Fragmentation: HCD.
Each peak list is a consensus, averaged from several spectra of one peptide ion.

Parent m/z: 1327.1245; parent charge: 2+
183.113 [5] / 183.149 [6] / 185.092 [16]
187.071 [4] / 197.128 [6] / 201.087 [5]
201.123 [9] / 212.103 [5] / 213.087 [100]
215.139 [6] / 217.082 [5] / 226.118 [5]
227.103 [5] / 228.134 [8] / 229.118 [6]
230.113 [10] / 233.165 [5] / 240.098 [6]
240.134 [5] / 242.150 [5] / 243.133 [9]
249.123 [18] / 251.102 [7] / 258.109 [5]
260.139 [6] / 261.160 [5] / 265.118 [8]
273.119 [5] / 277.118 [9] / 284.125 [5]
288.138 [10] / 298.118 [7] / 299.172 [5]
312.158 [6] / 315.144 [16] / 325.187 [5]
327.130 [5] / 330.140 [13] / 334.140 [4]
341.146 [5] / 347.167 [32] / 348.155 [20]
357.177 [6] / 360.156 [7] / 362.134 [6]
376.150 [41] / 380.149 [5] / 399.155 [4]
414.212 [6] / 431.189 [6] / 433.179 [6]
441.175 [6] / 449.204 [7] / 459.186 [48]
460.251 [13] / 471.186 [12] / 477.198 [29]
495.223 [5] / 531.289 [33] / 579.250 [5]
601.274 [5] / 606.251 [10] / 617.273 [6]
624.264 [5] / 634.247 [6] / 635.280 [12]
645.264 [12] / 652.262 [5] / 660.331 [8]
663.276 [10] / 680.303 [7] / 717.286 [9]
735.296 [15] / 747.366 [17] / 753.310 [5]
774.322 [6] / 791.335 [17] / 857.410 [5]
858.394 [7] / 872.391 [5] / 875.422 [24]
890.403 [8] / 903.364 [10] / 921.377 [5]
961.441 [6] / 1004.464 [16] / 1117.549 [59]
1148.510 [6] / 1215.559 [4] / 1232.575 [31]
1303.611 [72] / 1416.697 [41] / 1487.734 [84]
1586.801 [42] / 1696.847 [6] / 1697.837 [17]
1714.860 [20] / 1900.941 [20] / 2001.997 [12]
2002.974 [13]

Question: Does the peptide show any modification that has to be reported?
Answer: Nope.

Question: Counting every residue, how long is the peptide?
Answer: Length: 23 residues.

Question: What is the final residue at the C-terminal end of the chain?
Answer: R, arginine.

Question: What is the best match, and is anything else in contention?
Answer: EFPDYTWQVAIADLEQSEAIGDR, 99%

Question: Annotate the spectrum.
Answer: {"internal PD": 213.09, "y14": 1487.73, "y12": 1303.61, "y10": 1117.55, "y15": 1586.80, "internal PDY": 376.15, "y13": 1416.70, "y5": 531.29, "y3": 347.17, "y11": 1232.58, "internal PDYT": 477.20, "y8": 875.42, "y17": 1900.94, "y16": 1714.86, "a2": 249.12, "y16-NH3": 1697.84, "y7": 747.37, "internal PDYTWQ": 791.34, "y9": 1004.46, "internal PD-CO": 185.09, "internal WQ": 315.14, "b6-H2O": 735.30, "y4": 460.25, "y18 M+1": 2002.97, "y3-NH3": 330.14, "y18": 2002.00, "b4-H2O": 471.19, "internal PDYTW": 663.28, "internal TW": 288.14, "internal EQ-CO": 230.11, "internal DL-CO": 201.12, "internal LE": 243.13, "b2": 277.12, "y6": 660.33, "internal QV": 228.13, "internal YT": 265.12, "internal FPD": 360.16, "y8-NH3": 858.39, "internal LE-CO": 215.14, "internal TW-CO": 260.14, "internal WQV": 414.21, "internal DL": 229.12, "b5-H2O": 634.25, "internal DYT-H2O": 362.13, "y16-H2O": 1696.85, "internal AIGD": 357.18, "internal EQ-H2O": 240.10, "b9-H2O": 1148.51, "b7-H2O": 921.38, "internal AIG": 242.15, "a5": 624.26, "internal EQ": 258.11, "internal EA": 201.09, "internal SE": 217.08, "internal DYT": 380.15, "internal QVA": 299.17, "y8-H2O": 857.41, "b5": 652.26, "internal YTWQ": 579.25, "b6": 753.31, "y2-NH3": 273.12, "y11-NH3": 1215.56, "internal AD": 187.07}

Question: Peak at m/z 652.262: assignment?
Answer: That peak, m/z 652.262, is b5: the first 5 residues (EFPDY), charge 1+.

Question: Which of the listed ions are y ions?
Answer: y3, y4, y5, y6, y7, y8, y9, y10, y11, y12, y13, y14, y15, y16, y17 and y18.

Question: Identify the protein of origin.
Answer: Hydrogenase-1 operon protein HyaE (hyaE, P19931), residues 64 to 86.

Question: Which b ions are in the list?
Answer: b2, b5 and b6.